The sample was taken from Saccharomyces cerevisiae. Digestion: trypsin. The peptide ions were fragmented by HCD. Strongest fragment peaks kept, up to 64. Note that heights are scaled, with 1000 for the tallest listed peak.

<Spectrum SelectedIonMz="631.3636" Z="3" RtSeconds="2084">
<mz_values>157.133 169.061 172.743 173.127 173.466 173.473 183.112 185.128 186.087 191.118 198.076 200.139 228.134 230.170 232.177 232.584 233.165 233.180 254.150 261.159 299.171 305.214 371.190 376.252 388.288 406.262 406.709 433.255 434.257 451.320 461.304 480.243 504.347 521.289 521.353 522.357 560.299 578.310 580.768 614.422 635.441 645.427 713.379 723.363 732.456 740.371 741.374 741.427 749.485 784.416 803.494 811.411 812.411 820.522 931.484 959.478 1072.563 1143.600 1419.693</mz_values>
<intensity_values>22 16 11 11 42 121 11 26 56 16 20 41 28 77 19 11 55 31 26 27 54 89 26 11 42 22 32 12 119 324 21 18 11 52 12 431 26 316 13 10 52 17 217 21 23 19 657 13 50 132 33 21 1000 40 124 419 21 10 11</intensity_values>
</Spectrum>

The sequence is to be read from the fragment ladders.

For the precursor at m/z 631.3636 in charge state 3+, the neutral mass is 1891.069 Da.

y-ion series, C-terminus onward, starting at 19.018 (water plus a proton):
y1 451.320: +432.302 = K(+304.21)
y2 522.357: +71.037 = A
y3 635.441: +113.084 = L/I
y4 749.485: +114.044 = N
y5 820.522: +71.037 = A
MH+ - last y ion: 1071.55 = a gap that this step does not resolve

b series, read from the N-terminus, starting from a proton (1.007):
b1 434.257: +433.250 = E with the terminal +304.21
b2 521.289: +87.032 = S
b3 578.310: +57.021 = G
b4 741.374: +163.064 = Y
b5 812.411: +71.037 = A
b6 959.478: +147.067 = F
b7 1072.563: +113.085 = L/I
b8 1143.600: +71.037 = A

It matches (itraq8)-ESGYAFIANLAK(itraq8), which is 1891.066 Da by calculation. Telling L from I takes more than these masses.

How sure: confident
Peak identities: 451.320 y1; 522.357 y2; 635.441 y3; 749.485 y4; 820.522 y5; 434.257 b1; 521.289 b2; 578.310 b3; 741.374 b4; 812.411 b5; 959.478 b6; 1072.563 b7; 1143.600 b8; 504.347 y2-H2O; 732.456 y4-NH3; 803.494 y5-NH3; 560.299 b3-H2O; 723.363 b4-H2O; 406.262 a1; 713.379 a4; 784.416 a5; 931.484 a6; 157.133 int. IA-CO; 185.128 int. IA; 186.087 int. AN; 200.139 int. NL-CO; 228.134 int. NL; 233.165 int. FI-CO; 261.159 int. FI; 299.171 int. IAN; 305.214 whole tag